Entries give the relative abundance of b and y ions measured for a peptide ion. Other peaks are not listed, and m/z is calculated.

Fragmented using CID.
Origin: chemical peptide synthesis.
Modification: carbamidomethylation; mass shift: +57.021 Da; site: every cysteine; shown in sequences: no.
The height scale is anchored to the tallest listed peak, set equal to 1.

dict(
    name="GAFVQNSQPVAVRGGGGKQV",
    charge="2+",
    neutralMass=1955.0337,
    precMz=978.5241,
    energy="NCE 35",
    mass=[375.203, 503.261, 545.304, 602.326, 617.304, 670.376, 704.336, 727.397, 758.427, 791.908, 832.395, 840.961, 855.955, 857.495, 914.495, 919.985, 928.532, 929.448, 1027.601, 1028.516, 1099.553, 1124.653, 1198.621, 1252.712, 1339.744, 1354.723, 1411.744, 1453.787, 1468.766, 1525.787, 1581.846, 1582.808],
    h=[0.03, 0.04, 0.02, 0.11, 0.01, 0.04, 0.05, 0.08, 0.38, 0.14, 0.15, 0.12, 0.09, 0.22, 0.14, 0.47, 0.47, 0.23, 0.04, 0.07, 0.02, 1.00, 0.05, 0.15, 0.18, 0.10, 0.05, 0.25, 0.04, 0.05, 0.09, 0.08],
    ion=["b_4", "b_5", "y_6", "y_7", "b_6", "y_14^2", "b_7", "y_15^2", "y_8", "b_17^2", "b_8", "y_17^2", "b_18^2", "y_9", "y_18^2", "b_19^2", "y_10", "b_9", "y_11", "b_10", "b_11", "y_12", "b_12", "y_13", "y_14", "b_13", "b_14", "y_15", "b_15", "b_16", "y_16", "b_17"]
)

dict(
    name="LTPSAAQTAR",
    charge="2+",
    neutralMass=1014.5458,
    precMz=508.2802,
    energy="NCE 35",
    mass=[215.139, 401.214, 451.738, 470.261, 546.299, 801.421],
    h=[0.03, 1.00, 0.01, 0.01, 0.02, 0.10],
    ion=["b_2", "y_8^2", "y_9^2", "b_5", "y_5", "y_8"]
)

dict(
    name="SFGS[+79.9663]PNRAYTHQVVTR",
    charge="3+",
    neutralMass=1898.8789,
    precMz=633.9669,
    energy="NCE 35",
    mass=[235.108, 276.167, 292.129, 301.685, 370.214, 375.235, 413.666, 420.738, 449.184, 459.128, 474.303, 502.270, 530.716, 537.788, 556.180, 581.240, 615.839, 649.769, 670.223, 672.860, 713.799, 721.387, 739.421, 763.333, 804.886, 812.867, 826.324, 833.396, 840.469, 863.391, 897.361, 906.931, 1003.532, 1060.425, 1074.569, 1161.472],
    h=[0.19, 0.08, 0.08, 0.04, 0.59, 0.29, 0.03, 0.26, 0.03, 0.03, 0.80, 0.17, 0.22, 0.15, 0.27, 0.11, 0.83, 0.16, 0.02, 0.04, 0.33, 1.00, 0.28, 0.08, 0.09, 0.06, 0.06, 0.49, 0.22, 0.10, 0.09, 0.08, 0.05, 0.10, 0.02, 0.04],
    ion=["b_2", "y_2", "b_3", "y_5^2", "y_6^2", "y_3", "b_7^2", "y_7^2", "b_8^2", "b_4", "y_4", "y_8^2", "b_9^2", "y_9^2", "b_5", "b_10^2", "y_10^2", "b_11^2", "b_6", "y_11^2", "b_12^2", "y_12^2", "y_6", "b_13^2", "y_13^2", "b_14^2", "b_7", "y_14^2", "y_7", "b_15^2", "b_8", "y_15^2", "y_8", "b_9", "y_9", "b_10"]
)

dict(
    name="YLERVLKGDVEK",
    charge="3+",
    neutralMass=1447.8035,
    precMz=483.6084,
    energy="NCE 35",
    mass=[147.113, 276.155, 277.155, 281.653, 331.187, 338.187, 375.224, 387.729, 394.729, 406.197, 451.777, 490.251, 522.314, 537.801, 547.272, 562.298, 586.835, 643.377, 651.856, 661.367, 675.367, 774.451, 788.451, 902.546],
    h=[0.04, 0.03, 0.09, 0.01, 0.01, 0.06, 0.18, 0.03, 0.04, 0.05, 0.08, 0.02, 0.28, 0.23, 0.32, 0.06, 1.00, 0.57, 0.19, 0.32, 0.16, 0.31, 0.02, 0.01],
    ion=["y_1", "y_2", "b_2", "b_4^2", "b_5^2", "y_6^2", "y_3", "b_6^2", "y_7^2", "b_3", "b_7^2", "y_4", "y_9^2", "b_9^2", "y_5", "b_4", "y_10^2", "y_11^2", "b_11^2", "b_5", "y_6", "b_6", "y_7", "b_7"]
)

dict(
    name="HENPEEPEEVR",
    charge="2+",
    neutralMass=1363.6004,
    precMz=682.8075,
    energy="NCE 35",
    mass=[267.109, 274.187, 381.152, 403.230, 492.735, 549.757, 607.247, 614.278, 629.325, 736.290, 758.368, 887.411, 962.385, 984.463, 1091.428, 1098.506, 1190.496, 1227.549],
    h=[0.21, 0.10, 0.16, 0.04, 0.07, 0.02, 0.06, 0.01, 0.37, 0.21, 0.13, 0.04, 0.05, 1.00, 0.19, 0.93, 0.04, 0.16],
    ion=["b_2", "y_2", "b_3", "y_3", "y_8^2", "y_9^2", "b_5", "y_10^2", "y_5", "b_6", "y_6", "y_7", "b_8", "y_8", "b_9", "y_9", "b_10", "y_10"]
)

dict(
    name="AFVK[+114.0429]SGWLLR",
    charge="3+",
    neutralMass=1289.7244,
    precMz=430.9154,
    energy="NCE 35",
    mass=[201.147, 219.113, 280.663, 288.203, 294.187, 318.181, 352.690, 366.214, 401.287, 445.730, 487.283, 502.272, 536.817, 558.814, 560.319, 587.366, 610.351, 647.351, 704.373, 731.420],
    h=[0.04, 0.13, 0.02, 0.14, 0.06, 0.09, 0.13, 0.06, 0.16, 0.04, 0.25, 0.05, 1.00, 0.01, 0.05, 0.08, 0.05, 0.01, 0.01, 0.03],
    ion=["y_3^2", "b_2", "b_4^2", "y_2", "y_4^2", "b_3", "b_6^2", "y_6^2", "y_3", "b_7^2", "y_7^2", "b_8^2", "y_8^2", "b_9^2", "b_4", "y_4", "y_9^2", "b_5", "b_6", "y_6"]
)

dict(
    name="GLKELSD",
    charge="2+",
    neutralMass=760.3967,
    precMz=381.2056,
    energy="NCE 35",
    mass=[134.045, 171.113, 221.077, 299.208, 314.687, 334.161, 352.695, 428.250, 463.203, 541.334, 591.298, 628.366],
    h=[0.34, 0.24, 0.55, 0.02, 0.08, 0.02, 0.04, 0.02, 0.12, 0.34, 1.00, 0.44],
    ion=["y_1", "b_2", "y_2", "b_3", "b_6^2", "y_3", "y_6^2", "b_4", "y_4", "b_5", "y_5", "b_6"]
)

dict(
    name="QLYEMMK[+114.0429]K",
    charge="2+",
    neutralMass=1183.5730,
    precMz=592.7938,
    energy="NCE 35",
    mass=[242.150, 326.169, 389.251, 390.691, 405.213, 472.222, 520.291, 528.764, 534.256, 651.332, 665.296, 780.374, 796.337, 943.438, 1038.475, 1056.522],
    h=[0.29, 0.07, 0.56, 0.18, 0.26, 0.85, 0.91, 0.05, 0.15, 0.94, 0.06, 0.85, 0.08, 1.00, 0.20, 0.05],
    ion=["b_2", "y_4^2", "y_2", "y_5^2", "b_3", "y_6^2", "y_3", "y_7^2", "b_4", "y_4", "b_5", "y_5", "b_6", "y_6", "b_7", "y_7"]
)

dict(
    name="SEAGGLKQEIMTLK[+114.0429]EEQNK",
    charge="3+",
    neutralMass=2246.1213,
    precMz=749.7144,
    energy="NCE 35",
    mass=[217.082, 261.156, 288.119, 345.140, 386.203, 389.214, 445.222, 450.725, 501.764, 507.267, 515.246, 518.257, 552.288, 572.787, 617.808, 623.311, 643.341, 647.299, 674.350, 679.853, 738.872, 771.400, 800.922, 802.901, 865.443, 866.949, 889.437, 900.442, 923.491, 929.964, 952.001, 980.512, 993.994, 1002.521, 1013.526, 1016.031, 1051.015, 1080.552, 1103.569, 1144.567, 1234.610, 1245.614, 1358.698],
    h=[0.05, 0.16, 0.04, 0.02, 0.02, 0.11, 0.25, 0.05, 0.28, 0.15, 0.12, 0.29, 0.45, 0.10, 0.21, 0.28, 0.26, 0.87, 0.17, 0.09, 0.17, 0.09, 0.28, 0.07, 0.20, 0.20, 1.00, 0.40, 0.07, 0.25, 0.10, 0.32, 0.36, 0.38, 0.46, 0.25, 0.34, 0.02, 0.40, 0.34, 0.15, 0.16, 0.20],
    ion=["b_2", "y_2", "b_3", "b_4", "b_8^2", "y_3", "y_6^2", "b_9^2", "y_7^2", "b_10^2", "b_6", "y_4", "y_8^2", "b_11^2", "y_9^2", "b_12^2", "b_7", "y_5", "y_10^2", "b_13^2", "y_11^2", "b_8", "b_14^2", "y_12^2", "b_15^2", "y_13^2", "y_6", "b_9", "y_14^2", "b_16^2", "y_15^2", "y_16^2", "b_17^2", "y_7", "b_10", "y_17^2", "b_18^2", "y_18^2", "y_8", "b_11", "y_9", "b_12", "b_13"]
)